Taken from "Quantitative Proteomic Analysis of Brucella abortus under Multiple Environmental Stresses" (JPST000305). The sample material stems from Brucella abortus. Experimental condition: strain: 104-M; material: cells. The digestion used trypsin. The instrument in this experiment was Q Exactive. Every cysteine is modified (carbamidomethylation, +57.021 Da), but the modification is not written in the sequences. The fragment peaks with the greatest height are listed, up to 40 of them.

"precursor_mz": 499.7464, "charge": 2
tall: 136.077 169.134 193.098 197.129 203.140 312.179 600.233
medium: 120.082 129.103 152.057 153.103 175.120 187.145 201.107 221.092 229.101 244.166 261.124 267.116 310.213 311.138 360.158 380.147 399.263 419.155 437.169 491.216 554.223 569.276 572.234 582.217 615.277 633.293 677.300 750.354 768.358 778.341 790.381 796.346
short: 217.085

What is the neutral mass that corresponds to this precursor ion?
The calculation (m/z − 1.00728) × 2 returns 997.478 Da.

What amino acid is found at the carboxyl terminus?
A, alanine.

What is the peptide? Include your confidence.
GYTDYPVLA
Reliability: firm
Runners-up: n/a

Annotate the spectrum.
136.08	imm Y
169.13	internal PV-CO
193.10	a2
197.13	internal PV
203.14	y2
217.09	internal TD
221.09	b2
261.12	internal YP
310.21	internal PVL
380.15	internal YTD
399.26	y4
419.16	b4-H2O
437.17	b4
572.23	a5
582.22	b5-H2O
600.23	b5
768.36	a7
778.34	b7-H2O
796.35	b7

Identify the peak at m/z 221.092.
mz=221.092; ion=b2; description=the first 2 residues (GY), charge 1+

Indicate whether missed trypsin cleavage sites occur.
None present.

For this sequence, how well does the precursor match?
Error in ppm: +2.6 (calculated m/z 499.7451).